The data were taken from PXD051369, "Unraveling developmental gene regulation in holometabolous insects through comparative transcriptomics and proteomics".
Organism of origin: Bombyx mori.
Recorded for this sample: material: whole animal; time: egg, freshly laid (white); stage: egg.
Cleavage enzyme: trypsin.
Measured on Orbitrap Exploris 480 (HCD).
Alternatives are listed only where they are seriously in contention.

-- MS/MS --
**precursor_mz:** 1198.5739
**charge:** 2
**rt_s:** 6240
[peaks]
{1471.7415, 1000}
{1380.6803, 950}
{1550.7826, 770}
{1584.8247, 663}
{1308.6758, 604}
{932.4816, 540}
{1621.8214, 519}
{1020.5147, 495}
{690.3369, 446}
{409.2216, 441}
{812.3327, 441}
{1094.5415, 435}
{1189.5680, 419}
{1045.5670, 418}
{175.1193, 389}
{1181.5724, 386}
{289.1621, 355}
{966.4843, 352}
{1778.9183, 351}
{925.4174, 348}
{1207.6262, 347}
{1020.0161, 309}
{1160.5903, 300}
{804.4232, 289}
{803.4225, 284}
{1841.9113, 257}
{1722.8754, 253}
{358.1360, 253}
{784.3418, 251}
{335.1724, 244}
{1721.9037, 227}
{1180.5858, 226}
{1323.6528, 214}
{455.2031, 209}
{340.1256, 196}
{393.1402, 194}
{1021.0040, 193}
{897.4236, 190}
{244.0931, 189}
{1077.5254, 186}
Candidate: ENNPYGHLYTLQYLGNMVGGR
Confidence in the match: confident
Other contenders: nothing close
Mods: none
Molecular formula: C106H158N30O32S
Precursor mass error: -1.9 ppm
Intensity explained: 58%
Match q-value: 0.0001
Neutral mass: 2395.133 Da
Stretches of unproven order: E1-N2, P4-Y5, G6-H7, G15-V18
Fragment assignments: 175.1193 -> y1 | 244.0931 -> b2 | 289.1621 -> y3 | 340.1256 -> b3-H2O | 358.1360 -> b3 | 455.2031 -> internal-PYGH | 690.3369 -> y7 | 784.3418 -> a7 | 803.4225 -> y8 | 812.3327 -> b7 | 897.4236 -> a8 | 925.4174 -> b8 | 966.4843 -> y9 | 1020.0161 -> y18^2 | 1020.5147 -> y18^2 iso1 | 1077.5254 -> y10-NH3 | 1094.5415 -> y10 | 1189.5680 -> parent-H2O^2 | 1207.6262 -> y11 | 1308.6758 -> y12 | 1471.7415 -> y13 | 1584.8247 -> y14 | 1778.9183 -> y16
Further peaks fit a co-eluting peptide: GYGDYGYAGLGYDIGAASALEASR (2+, m/z 1199.05): 393.1402 -> b4 | 804.4232 -> y8 | 932.4816 -> y10 | 1045.5670 -> y11 | 1160.5903 -> y12 | 1323.6528 -> y13 | 1380.6803 -> y14 | 1550.7826 -> y16 | 1621.8214 -> y17 | 1841.9113 -> y19